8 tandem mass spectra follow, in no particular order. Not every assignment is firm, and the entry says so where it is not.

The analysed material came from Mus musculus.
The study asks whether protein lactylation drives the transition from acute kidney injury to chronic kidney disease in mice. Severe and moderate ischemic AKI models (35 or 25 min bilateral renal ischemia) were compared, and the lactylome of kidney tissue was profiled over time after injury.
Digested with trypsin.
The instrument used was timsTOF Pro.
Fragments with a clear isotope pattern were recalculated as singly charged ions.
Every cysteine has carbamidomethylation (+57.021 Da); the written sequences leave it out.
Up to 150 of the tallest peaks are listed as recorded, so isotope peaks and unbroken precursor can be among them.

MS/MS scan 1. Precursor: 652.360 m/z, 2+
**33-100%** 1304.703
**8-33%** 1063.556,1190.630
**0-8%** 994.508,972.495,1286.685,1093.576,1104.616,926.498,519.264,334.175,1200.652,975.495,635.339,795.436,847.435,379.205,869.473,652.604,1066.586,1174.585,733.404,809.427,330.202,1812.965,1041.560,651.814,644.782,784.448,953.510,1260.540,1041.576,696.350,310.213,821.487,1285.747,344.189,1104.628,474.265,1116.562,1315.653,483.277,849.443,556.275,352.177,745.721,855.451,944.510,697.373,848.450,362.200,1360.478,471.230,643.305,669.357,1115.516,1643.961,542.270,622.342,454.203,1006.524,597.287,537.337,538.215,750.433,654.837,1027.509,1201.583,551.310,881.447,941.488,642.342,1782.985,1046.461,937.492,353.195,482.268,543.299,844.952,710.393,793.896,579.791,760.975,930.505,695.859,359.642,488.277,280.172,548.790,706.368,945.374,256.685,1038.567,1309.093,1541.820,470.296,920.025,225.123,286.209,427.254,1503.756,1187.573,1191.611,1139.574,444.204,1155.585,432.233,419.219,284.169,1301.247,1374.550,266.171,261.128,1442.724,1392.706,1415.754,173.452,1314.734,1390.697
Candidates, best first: {"LPVFNK(hib)SAWR": "40%"}
Fragment ions: 310.213: b_3; 432.233: y_3; 519.264: y_4; 733.404: y_5; 847.435: y_6; 855.451: b_7-NH3; 926.498: b_8-NH3; 994.508: y_7; 1093.576: y_8; 1190.630: y_9

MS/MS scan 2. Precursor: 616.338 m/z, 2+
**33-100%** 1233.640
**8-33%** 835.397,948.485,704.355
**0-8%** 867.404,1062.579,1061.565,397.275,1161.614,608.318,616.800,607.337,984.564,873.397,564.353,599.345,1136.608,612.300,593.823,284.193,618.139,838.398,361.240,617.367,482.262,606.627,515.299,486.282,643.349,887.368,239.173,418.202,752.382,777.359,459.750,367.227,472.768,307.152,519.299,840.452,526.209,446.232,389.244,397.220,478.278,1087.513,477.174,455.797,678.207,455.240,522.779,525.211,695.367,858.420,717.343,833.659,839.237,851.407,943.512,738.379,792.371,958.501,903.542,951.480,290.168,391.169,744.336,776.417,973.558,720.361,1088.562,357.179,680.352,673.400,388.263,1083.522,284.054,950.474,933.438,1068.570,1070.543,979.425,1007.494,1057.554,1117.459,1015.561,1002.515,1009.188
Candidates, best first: {"AVLLMDAEK(hib)R": "90%"}
Fragment ions: 284.193: b_3; 397.275: b_4; 418.202: y_6²⁺; 522.779: y_8-NH3²⁺; 607.337: prec-H2O²⁺; 643.349: b_6; 704.355: y_5; 835.397: y_6; 948.485: y_7; 1057.554: b_9; 1061.565: y_8

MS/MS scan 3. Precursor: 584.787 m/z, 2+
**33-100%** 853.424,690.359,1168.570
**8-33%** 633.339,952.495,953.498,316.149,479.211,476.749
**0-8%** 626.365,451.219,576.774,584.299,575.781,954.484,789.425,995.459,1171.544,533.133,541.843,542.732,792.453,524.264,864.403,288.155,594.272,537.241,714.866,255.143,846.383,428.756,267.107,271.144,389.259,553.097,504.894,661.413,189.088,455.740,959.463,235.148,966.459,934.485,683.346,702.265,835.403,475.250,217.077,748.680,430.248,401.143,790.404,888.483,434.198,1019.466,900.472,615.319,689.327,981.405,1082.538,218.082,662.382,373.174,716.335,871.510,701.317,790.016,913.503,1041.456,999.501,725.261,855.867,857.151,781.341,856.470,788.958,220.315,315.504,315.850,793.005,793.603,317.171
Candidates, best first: {"SEVYGPM(ox)K(hib)R": "90%"}
Fragment ions: 189.088: a_2; 288.155: a_3; 316.149: b_3; 317.171: y_4²⁺; 451.219: a_4; 476.749: y_7²⁺; 479.211: b_4; 575.781: prec-H2O²⁺; 626.365: y_5-CH4SO; 633.339: y_4; 690.359: y_5; 789.425: y_6-CH4SO; 853.424: y_6; 952.495: y_7; 953.498: y_7 13C; 1168.570: prec

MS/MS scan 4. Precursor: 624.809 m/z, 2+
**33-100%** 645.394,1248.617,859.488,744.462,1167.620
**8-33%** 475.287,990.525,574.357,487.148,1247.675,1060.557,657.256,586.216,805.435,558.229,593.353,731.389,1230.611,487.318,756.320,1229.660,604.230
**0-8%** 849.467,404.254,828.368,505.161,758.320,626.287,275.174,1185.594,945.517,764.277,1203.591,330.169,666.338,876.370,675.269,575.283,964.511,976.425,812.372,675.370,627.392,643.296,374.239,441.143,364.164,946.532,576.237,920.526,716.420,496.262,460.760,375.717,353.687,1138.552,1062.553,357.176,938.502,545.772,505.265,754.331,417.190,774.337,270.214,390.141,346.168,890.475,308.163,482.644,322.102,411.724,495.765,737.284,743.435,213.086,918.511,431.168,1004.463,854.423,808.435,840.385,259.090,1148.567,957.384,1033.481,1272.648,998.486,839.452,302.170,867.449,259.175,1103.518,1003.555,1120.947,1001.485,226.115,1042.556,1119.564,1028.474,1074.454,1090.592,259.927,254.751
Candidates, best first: {"EEMDVAVAK(lac)GK": "80%", "EEMDVAVAKGK(lac)": "10%"}
Fragment ions for the first candidate: 259.090: b_2; 404.254: y_3; 475.287: y_4; 487.148: b_4-H2O; 495.765: y_9²⁺; 496.262: y_9²⁺ 13C; 505.161: b_4; 574.357: y_5; 576.237: a_5; 586.216: b_5-H2O; 604.230: b_5; 645.394: y_6; 657.256: b_6-H2O; 675.269: b_6; 744.462: y_7; 756.320: b_7-H2O; 774.337: b_7; 859.488: y_8; 990.525: y_9; 1028.474: b_9-NH3; 1119.564: y_10; 1248.617: prec

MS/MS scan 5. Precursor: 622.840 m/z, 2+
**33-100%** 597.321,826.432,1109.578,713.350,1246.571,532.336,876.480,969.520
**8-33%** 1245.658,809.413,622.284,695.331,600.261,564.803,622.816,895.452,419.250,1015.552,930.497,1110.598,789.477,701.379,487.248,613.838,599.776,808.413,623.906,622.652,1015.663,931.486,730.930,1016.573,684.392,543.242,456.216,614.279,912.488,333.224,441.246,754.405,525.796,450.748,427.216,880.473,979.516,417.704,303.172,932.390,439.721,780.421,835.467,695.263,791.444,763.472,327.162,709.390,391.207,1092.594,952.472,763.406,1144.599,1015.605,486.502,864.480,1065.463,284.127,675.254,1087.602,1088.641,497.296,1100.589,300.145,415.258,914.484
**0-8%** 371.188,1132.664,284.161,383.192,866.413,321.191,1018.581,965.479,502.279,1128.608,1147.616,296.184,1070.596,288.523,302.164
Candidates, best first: {"ASAPESGLLSK(hib)V": "90%"}
Fragment ions: 327.162: b_4; 415.258: internal LSK(hib); 419.250: y_3; 450.748: y_8-H2O²⁺; 456.216: b_5; 532.336: y_4; 543.242: b_6; 597.321: internal PESGLL; 600.261: b_7; 613.838: prec-H2O²⁺; 695.331: b_8-H2O; 713.350: b_8; 789.477: y_7; 808.413: b_9-H2O; 826.432: b_9; 895.452: b_10-H2O; 1015.552: y_9; 1109.578: b_11-H2O

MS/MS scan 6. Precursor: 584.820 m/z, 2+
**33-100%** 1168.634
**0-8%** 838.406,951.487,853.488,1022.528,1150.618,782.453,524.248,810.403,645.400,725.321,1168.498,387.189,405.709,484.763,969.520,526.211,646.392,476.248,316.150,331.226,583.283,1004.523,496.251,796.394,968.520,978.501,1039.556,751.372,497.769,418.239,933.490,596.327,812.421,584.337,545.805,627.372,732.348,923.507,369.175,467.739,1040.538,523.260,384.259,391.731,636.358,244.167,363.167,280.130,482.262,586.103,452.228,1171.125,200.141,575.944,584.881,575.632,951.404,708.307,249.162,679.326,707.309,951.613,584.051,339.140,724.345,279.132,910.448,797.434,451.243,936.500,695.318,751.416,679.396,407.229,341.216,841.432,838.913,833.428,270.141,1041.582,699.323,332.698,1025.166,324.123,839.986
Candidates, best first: {"K(lac)DAHSNLLAK": "90%"}
Fragment ions: 200.141: y_2-H2O; 316.150: b_2; 339.140: internal HSN; 341.216: internal NLL; 363.167: b_6²⁺; 369.175: b_3-H2O; 387.189: b_3; 391.731: y_7²⁺; 418.239: y_8-H2O²⁺; 452.228: internal HSNL; 467.739: b_8-NH3²⁺; 476.248: b_8²⁺; 484.763: y_9²⁺; 496.251: a_4; 524.248: b_4; 645.400: y_6; 707.309: b_6-H2O; 725.321: b_6; 782.453: y_7; 838.406: b_7; 853.488: y_8; 933.490: b_8-H2O; 951.487: b_8; 968.520: y_9; 1004.523: b_9-H2O; 1022.528: b_9; 1168.634: prec

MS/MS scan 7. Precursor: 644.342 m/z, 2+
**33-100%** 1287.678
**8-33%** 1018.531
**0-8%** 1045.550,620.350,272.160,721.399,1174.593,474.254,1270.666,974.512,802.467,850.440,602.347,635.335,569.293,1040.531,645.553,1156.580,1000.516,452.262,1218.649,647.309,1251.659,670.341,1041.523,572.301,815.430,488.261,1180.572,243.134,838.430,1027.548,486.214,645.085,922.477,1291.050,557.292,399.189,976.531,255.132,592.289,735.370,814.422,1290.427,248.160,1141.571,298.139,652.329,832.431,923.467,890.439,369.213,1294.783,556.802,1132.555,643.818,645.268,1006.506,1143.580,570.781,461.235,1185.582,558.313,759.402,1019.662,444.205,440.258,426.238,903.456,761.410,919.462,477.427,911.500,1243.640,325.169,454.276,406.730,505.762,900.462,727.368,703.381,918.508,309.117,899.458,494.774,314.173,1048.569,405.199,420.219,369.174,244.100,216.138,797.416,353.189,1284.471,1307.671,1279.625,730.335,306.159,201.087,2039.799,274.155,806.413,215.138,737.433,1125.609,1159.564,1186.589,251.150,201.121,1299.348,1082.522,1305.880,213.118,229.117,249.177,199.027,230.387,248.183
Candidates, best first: {"LEAGDK(lac)KPETK": "25%", "LEAGDKK(lac)PETK": "15%"}
Fragment ions for the first candidate: 215.138: a_2; 243.134: b_2; 248.160: y_2; 314.173: b_3; 474.254: y_4; 486.214: b_5; 602.347: y_5; 635.335: prec-H2O²⁺; 802.467: y_6; 814.422: b_7; 900.462: y_7-NH3; 974.512: y_8; 1027.548: y_9-H2O; 1040.531: b_9; 1045.550: y_9; 1141.571: b_10; 1156.580: y_10-H2O; 1174.593: y_10; 1287.678: prec

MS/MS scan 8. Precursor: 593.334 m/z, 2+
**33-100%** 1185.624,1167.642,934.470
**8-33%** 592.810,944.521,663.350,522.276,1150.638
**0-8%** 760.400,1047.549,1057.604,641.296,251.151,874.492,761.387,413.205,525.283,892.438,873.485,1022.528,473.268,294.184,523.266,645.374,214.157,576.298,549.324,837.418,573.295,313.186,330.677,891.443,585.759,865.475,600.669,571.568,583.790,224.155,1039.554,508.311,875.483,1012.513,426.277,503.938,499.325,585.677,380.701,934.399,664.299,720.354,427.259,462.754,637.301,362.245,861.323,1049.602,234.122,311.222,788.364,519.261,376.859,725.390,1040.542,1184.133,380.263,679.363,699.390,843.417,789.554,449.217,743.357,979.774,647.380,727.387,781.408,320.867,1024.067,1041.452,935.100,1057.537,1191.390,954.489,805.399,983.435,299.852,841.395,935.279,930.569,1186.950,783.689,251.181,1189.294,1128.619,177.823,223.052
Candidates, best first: {"QLALDHFK(hib)K": "35%"}
Fragment ions: 214.157: a_2; 313.186: b_3; 330.677: b_6-H2O²⁺; 380.701: y_5²⁺; 426.277: b_4; 508.311: y_3; 645.374: y_4; 760.400: y_5; 873.485: y_6; 944.521: y_7; 1022.528: b_8-NH3; 1039.554: b_8; 1057.604: y_8